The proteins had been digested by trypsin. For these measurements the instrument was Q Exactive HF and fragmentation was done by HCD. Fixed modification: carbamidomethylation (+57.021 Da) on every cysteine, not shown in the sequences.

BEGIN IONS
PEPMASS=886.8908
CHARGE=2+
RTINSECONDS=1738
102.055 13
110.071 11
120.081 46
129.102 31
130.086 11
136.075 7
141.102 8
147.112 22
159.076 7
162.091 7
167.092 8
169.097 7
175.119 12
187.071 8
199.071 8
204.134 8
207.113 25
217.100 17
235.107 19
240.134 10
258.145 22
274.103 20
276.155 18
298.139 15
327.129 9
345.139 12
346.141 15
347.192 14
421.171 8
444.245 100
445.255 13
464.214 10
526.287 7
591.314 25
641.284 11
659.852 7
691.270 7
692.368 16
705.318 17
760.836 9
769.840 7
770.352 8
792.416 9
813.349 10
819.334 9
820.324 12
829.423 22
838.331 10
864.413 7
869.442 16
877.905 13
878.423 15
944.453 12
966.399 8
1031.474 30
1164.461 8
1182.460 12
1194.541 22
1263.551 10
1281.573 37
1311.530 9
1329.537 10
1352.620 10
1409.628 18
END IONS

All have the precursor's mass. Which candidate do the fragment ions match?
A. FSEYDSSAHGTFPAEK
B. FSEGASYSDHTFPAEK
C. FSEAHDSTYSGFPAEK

Answer: B

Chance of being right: 0.99
Assigned peaks:
| m/z | ion |
|---|---|
| 147.112 | y1 |
| 276.155 | y2 |
| 347.192 | y3 |
| 444.245 | y4 |
| 591.314 | y5 |
| 692.368 | y6 |
| 829.423 | y7 |
| 944.453 | y8 |
| 1031.474 | y9 |
| 1194.541 | y10 |
| 1281.573 | y11 |
| 641.284 | y11^2+ |
| 1352.620 | y12 |
| 1409.628 | y13 |
| 705.318 | y13^2+ |
| 769.840 | y14^2+ |
| 813.349 | y15^2+ |
| 235.107 | b2 |
| 421.171 | b4 |
| 1182.460 | b11 |
| 1329.537 | b12 |
| 129.102 | y1-18 |
| 130.086 | y1-17 |
| 258.145 | y2-18 |
| 464.214 | y8-17^2+ |
| 1263.551 | y11-18 |
| 760.836 | y14-18^2+ |
| 217.100 | b2-18 |
| 346.141 | b3-18 |
| 1164.461 | b11-18 |
| 1311.530 | b12-18 |
| 207.113 | a2 |
| 141.102 | internal PA-28 |
| 159.076 | internal AS |
| 169.097 | internal PA |
| 187.071 | internal EG |
| 274.103 | internal SEG |
| 298.139 | internal PAE |
| 345.139 | internal SEGA |
| 102.055 | immonium E |
| 110.071 | immonium H |
| 120.081 | immonium F |
| 136.075 | immonium Y |